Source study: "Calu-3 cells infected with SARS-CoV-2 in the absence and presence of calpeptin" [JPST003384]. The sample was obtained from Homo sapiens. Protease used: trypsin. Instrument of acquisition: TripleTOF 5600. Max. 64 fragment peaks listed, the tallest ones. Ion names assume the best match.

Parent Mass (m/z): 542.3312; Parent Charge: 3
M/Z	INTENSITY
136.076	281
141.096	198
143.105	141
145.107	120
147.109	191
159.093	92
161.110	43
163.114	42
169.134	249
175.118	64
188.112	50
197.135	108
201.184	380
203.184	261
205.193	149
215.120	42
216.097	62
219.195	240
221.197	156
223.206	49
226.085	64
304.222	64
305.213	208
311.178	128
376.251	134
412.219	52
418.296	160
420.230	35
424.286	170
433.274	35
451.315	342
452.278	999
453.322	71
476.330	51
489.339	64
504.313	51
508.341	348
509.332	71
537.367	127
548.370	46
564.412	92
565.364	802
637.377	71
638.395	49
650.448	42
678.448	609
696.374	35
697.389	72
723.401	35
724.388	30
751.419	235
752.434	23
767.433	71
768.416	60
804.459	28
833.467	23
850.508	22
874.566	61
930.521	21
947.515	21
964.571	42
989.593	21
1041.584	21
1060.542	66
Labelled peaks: whole tag at 305.213; a1 at 424.286; y1 at 451.315; b1 at 452.278; y2 at 508.341; a2 at 537.367; b2 at 565.364; y3 at 637.377; a3 at 650.448; b3 at 678.448; y4 at 751.419; y5-NH3 at 833.467; b5 at 874.566; y6-NH3 at 930.521
Candidates, best first: {"(+304.21)-FILPVNEGK(+304.21)": 0.99}
Mods: an iTRAQ 8-plex tag on the N-terminus and an iTRAQ 8-plex tag on K9; Calculated monoisotopic mass: 1623.9810 Da; Precursor mass error: -5.6 ppm; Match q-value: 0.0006; Observed mass: 1623.972 Da